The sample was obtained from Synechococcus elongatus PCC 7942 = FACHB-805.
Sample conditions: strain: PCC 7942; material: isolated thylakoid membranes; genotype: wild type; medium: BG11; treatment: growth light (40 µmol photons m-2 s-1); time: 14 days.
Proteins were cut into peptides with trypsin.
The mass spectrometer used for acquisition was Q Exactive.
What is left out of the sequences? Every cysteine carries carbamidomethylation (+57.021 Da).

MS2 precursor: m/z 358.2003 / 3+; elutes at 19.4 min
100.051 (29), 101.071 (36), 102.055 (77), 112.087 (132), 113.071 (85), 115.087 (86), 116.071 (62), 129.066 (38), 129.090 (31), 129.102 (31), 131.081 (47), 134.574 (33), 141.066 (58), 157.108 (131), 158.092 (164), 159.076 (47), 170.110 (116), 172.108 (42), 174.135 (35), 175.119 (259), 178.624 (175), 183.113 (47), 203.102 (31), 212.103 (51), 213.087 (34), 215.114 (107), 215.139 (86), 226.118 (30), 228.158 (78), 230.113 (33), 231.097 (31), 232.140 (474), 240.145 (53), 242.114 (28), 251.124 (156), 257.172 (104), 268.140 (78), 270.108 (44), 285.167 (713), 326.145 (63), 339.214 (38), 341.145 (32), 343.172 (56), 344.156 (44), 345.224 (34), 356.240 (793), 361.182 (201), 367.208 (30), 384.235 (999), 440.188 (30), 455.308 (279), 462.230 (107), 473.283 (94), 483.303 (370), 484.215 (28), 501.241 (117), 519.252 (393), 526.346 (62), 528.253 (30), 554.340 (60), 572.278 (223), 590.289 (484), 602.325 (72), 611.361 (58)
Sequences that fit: {"RQVVAGTEGR": 0.99}
Error: +0.5 ppm
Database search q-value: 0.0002
Neutral mass: 1071.579 Da
Fragment matches:
175.119	y1 +R
232.140	y2 +G
361.182	y3 +E
462.230	y4 +T
519.252	y5 +G
590.289	y6 +A
285.167	b2 +RQ
384.235	b3 +V
483.303	b4 +V
554.340	b5 +A
611.361	b6 +G
157.108	y1-H2O
158.092	y1-NH3
215.114	y2-NH3
343.172	y3-H2O
344.156	y3-NH3
501.241	y5-H2O
251.124	y5-H2O(2+)
572.278	y6-H2O
268.140	b2-NH3
134.574	b2-NH3(2+)
367.208	b3-NH3
257.172	a2
356.240	a3
455.308	a4
526.346	a5
129.066	int. AG
131.081	int. GT-CO
141.066	int. GT-H2O
159.076	int. GT
203.102	int. TE-CO
212.103	int. AGT-H2O
213.087	int. TE-H2O
230.113	int. AGT
231.097	int. TE
101.071	Imm-Q
102.055	Imm-E
112.087	Imm-R-NH3